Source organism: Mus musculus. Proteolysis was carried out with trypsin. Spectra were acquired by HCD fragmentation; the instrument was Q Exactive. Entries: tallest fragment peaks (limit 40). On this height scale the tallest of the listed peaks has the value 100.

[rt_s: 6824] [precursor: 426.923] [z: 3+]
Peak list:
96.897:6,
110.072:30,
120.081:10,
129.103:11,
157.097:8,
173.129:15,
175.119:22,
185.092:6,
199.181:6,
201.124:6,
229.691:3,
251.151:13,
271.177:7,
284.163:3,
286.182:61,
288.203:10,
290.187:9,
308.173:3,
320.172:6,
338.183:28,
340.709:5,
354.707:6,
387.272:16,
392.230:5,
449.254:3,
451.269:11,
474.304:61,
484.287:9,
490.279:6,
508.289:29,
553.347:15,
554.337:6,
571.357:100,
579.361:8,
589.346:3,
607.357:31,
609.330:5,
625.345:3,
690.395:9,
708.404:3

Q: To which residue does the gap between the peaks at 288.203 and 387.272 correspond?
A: Observed 99.069, residue mass 99.068, matched to valine (V).

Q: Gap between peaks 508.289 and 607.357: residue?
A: It works out to 99.068, which fits valine (V) (residue mass 99.068).

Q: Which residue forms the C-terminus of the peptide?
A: Arginine, written R.

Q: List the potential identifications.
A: SLHLGVTPSVLR
Confidence in the match: 99%

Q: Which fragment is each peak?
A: 110.07 imm. H; 129.10 internal GV-28; 157.10 internal GV; 173.13 a2; 175.12 y1; 185.09 internal PS; 201.12 b2; 251.15 internal LH; 271.18 y2-17; 284.16 internal PSV; 286.18 y5^2+; 288.20 y2; 308.17 internal HLG; 320.17 b3-18; 338.18 b3; 354.71 b7^2+; 387.27 y3; 451.27 b4; 474.30 y4; 490.28 b5-18; 508.29 b5; 553.35 y5-18; 554.34 y5-17; 571.36 y5; 579.36 a6; 589.35 b6-18; 607.36 b6; 690.40 b7-18; 708.40 b7